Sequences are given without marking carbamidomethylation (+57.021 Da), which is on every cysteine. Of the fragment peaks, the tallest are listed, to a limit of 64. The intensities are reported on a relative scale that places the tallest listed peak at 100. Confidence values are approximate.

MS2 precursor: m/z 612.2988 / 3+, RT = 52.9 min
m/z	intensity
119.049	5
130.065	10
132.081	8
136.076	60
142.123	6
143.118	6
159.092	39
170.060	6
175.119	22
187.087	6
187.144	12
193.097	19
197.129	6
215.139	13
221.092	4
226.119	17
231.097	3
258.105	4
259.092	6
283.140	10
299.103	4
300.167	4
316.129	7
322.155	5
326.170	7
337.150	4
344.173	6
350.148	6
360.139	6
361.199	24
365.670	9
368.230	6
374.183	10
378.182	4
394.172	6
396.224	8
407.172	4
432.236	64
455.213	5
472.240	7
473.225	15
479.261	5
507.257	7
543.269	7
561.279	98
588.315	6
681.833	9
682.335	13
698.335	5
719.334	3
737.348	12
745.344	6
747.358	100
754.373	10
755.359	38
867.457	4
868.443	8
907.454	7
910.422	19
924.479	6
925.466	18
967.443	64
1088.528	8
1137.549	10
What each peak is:
* 136.076 = immonium Y
* 159.092 = immonium W
* 175.119 = y1
* 187.144 = a2
* 193.097 = GY-CO internal
* 197.129 = b2-H2O
* 215.139 = b2
* 221.092 = GY internal
* 226.119 = PQ internal
* 231.097 = TQ[+0.9840] internal
* 259.092 = Q[+0.9840]E internal
* 283.140 = PQG internal
* 316.129 = WE internal
* 322.155 = YW-CO internal
* 326.170 = b3-H2O
* 344.173 = y2-NH3
* 350.148 = YW internal
* 360.139 = TQ[+0.9840]E internal
* 361.199 = y2
* 365.670 = y5-NH3 2+
* 374.183 = y5 2+
* 396.224 = PQGL internal
* 407.172 = GYW internal
* 432.236 = y3
* 455.213 = b4-H2O
* 473.225 = b4
* 543.269 = y4-H2O
* 561.279 = y4
* 681.833 = y11 2+
* 682.335 = y11 2+ iso1
* 698.335 = b6
* 737.348 = b7-H2O
* 747.358 = y5
* 755.359 = b7
* 868.443 = b8
* 907.454 = b9-H2O
* 910.422 = y6
* 925.466 = b9
* 967.443 = y7
* 1088.528 = b10
* 1137.549 = y9
What it could be:
1. ITQ[+0.9840]EPQGLGYWEAWR, probability 95%
Mods: deamidation on Q3; Calculated monoisotopic mass: 1833.8686 Da; Intensity explained: 86%; Bonds covered: 11 of 14; Measured neutral mass: 1833.875 Da

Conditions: Source organism: Homo sapiens. Protein digestion was performed with trypsin. MS/MS fragmentation: HCD.